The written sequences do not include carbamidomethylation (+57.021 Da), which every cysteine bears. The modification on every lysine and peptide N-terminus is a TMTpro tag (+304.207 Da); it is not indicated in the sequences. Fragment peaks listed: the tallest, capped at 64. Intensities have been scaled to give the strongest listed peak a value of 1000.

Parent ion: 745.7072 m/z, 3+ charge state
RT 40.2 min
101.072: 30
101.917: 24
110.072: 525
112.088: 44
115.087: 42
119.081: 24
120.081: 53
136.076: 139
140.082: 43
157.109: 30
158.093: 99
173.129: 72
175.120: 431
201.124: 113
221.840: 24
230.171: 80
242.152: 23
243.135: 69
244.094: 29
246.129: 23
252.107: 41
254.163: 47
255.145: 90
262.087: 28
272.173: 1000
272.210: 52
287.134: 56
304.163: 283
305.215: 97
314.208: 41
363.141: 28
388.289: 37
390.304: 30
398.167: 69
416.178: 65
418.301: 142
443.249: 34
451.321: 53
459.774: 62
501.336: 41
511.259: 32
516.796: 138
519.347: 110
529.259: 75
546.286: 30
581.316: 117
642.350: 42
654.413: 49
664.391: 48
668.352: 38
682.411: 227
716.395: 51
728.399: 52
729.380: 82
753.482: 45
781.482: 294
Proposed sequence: ITYVHNELANMEEDPR
Certainty: high, 99%
Mods: only the fixed ones; Formula: C90[13C]7H152N24[15N]2O32S; Share of listed intensity explained: 68%; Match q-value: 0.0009; Source protein: Dipeptidyl peptidase 8 (Dpp8, Q80YA7); Residues: 243-258; Organism: Mus musculus; Neutral mass: 2234.100 Da; Order not fixed by the main ion series: L8-D14
Fragment ions: 272.17 y2, 110.07 imm H, 175.12 y1, 781.48 b4, 682.41 b3, 418.30 b1, 136.08 imm Y, 516.80 b6++, 581.32 b7++, 519.35 b2, 158.09 y1-NH3, 305.22 whole tag, 255.15 y2-NH3, 243.14 internal EL, 459.77 b5++, 654.41 a3, 254.16 y2-H2O, 753.48 a4, 112.09 imm R-NH3, 501.34 b2-H2O, 390.30 a1, 157.11 y1-H2O, 244.09 internal NE

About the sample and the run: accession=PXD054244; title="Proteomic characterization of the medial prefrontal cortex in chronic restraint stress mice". Sample origin: Mus musculus. Sample details: material: medial prefrontal cortex. Proteolysis: trypsin. The spectra were recorded on Orbitrap Fusion Lumos.